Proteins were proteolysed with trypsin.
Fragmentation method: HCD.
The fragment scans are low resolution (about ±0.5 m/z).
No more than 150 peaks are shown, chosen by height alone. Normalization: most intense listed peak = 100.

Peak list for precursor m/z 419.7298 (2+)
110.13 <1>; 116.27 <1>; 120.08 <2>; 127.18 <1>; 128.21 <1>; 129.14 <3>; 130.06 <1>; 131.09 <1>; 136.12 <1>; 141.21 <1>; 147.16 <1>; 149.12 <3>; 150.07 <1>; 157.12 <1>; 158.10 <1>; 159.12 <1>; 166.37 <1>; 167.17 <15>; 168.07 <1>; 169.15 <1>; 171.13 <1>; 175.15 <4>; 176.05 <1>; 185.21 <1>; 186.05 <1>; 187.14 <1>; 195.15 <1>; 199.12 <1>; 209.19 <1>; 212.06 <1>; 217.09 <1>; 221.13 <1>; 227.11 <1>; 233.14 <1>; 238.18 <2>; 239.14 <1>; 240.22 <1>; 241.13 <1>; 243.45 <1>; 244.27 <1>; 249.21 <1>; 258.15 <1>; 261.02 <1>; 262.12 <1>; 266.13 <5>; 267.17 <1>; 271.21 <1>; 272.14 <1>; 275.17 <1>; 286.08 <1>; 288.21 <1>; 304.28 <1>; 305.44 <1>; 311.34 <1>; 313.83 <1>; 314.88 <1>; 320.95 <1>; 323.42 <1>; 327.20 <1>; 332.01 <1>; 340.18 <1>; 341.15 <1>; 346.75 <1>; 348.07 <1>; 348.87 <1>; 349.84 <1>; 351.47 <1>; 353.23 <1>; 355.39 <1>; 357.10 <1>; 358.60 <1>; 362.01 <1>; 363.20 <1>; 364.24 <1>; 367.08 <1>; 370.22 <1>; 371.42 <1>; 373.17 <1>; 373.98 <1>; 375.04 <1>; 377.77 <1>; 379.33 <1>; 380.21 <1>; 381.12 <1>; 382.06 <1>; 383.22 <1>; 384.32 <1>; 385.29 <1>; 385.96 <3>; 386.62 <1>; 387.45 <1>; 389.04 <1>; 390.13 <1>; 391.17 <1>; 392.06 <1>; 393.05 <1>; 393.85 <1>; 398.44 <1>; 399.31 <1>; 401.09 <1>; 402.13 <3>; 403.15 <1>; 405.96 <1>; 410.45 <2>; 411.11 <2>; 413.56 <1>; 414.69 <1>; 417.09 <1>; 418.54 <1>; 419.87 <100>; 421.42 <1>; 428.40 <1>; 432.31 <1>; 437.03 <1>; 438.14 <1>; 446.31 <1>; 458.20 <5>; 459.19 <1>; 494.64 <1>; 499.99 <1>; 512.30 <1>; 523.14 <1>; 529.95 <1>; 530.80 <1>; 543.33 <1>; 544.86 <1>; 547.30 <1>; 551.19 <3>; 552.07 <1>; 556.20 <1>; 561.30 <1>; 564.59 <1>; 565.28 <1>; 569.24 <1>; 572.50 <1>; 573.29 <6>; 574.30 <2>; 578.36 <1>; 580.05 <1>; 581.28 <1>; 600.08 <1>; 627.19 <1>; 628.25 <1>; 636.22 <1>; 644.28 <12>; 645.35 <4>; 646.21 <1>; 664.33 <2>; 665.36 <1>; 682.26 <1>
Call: H[+57.0215]ADGLLR
Confidence: 65%
Close rivals: [+57.0215]-HADGLLR 25%
Too few site-determining ions to place the modification firmly.
Peak labels, assuming the first:
* 158.10 = y1-NH3
* 167.17 = a1
* 175.15 = y1
* 238.18 = a2
* 266.13 = b2
* 271.21 = y2-NH3
* 288.21 = y2
* 381.12 = b3
* 438.14 = b4
* 458.20 = y4
* 459.19 = y4 13C
* 551.19 = b5
* 552.07 = b5 13C
* 573.29 = y5
* 574.30 = y5 13C
* 644.28 = y6
* 645.35 = y6 13C
* 664.33 = b6
* 665.36 = b6 13C